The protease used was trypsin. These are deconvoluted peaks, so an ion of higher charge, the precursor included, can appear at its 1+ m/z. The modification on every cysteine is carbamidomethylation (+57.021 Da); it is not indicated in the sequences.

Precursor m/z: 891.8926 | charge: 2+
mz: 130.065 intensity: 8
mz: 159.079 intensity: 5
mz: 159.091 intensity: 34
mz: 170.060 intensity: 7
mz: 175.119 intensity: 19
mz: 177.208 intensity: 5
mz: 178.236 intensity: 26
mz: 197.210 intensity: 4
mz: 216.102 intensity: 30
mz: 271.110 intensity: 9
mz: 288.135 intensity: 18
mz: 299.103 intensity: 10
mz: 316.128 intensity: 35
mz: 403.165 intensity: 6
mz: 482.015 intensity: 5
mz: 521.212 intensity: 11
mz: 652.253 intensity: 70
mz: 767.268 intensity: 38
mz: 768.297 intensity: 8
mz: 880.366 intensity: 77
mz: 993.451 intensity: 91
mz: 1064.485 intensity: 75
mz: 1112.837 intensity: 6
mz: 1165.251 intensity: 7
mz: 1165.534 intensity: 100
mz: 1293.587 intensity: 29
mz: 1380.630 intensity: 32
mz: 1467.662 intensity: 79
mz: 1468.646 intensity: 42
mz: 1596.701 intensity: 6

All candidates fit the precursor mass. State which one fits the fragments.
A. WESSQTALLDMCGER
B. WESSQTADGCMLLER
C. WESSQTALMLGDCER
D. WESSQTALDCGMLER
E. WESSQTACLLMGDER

(A)

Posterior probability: 99%
Fragment assignments: imm W at 159.091; y1 at 175.119; a2 at 288.135; b2 at 316.128; b3 at 403.165; y4 at 521.212; y5 at 652.253; y6 at 767.268; y7 at 880.366; y8 at 993.451; y9 at 1064.485; y10 at 1165.534; y11 at 1293.587; y12 at 1380.630; y13 at 1467.662; y14 at 1596.701